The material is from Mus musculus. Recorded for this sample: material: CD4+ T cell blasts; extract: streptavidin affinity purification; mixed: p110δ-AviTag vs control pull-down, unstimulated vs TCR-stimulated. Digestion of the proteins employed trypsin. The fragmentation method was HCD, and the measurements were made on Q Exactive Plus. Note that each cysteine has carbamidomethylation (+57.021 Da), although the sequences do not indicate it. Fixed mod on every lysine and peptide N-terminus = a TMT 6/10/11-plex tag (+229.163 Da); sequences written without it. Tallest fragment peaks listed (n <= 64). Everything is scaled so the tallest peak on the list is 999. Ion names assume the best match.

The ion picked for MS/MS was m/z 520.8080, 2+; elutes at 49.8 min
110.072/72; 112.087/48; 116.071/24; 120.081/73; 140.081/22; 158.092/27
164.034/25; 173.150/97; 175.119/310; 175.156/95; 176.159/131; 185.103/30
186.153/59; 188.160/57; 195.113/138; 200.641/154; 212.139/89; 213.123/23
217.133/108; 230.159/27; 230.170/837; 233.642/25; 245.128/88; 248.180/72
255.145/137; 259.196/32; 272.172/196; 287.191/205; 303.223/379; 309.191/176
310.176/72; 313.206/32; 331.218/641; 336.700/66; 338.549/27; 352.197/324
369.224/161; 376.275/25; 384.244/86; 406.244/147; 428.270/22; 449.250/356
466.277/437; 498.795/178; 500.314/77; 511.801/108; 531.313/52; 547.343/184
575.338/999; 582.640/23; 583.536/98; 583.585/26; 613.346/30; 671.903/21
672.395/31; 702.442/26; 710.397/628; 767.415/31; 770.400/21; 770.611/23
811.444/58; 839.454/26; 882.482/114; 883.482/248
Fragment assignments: y1 +R = 175.119 | y2 +P = 272.172 | y3 +P = 369.224 | y4 +P = 466.277 | y4++ = 233.642 | y5 +F = 613.346 | y6 +P = 710.397 | b1 +T = 331.218 | b2 +P = 428.270 | b3 +F = 575.338 | b4 +P = 672.395 | y1-NH3 = 158.092 | y2-NH3 = 255.145 | y3-NH3 = 352.197 | y4-NH3 = 449.250 | a1 = 303.223 | a3 = 547.343 | precursor-H2O++ = 511.801 | internal PP = 195.113 | internal PF-CO = 217.133 | internal PF = 245.128 | imm. R-NH3 = 112.087 | imm. F = 120.081 | tag ion = 230.170
Assignment: TPFPPPR - 0.99
Modifications: only the fixed ones
Formula: C47[13C]4H78N11[15N]O11
Precursor mass error: -0.3 ppm
Backbone bonds with an ion: 6 of 6
Species: Mus musculus
Neutral mass: 1039.601 Da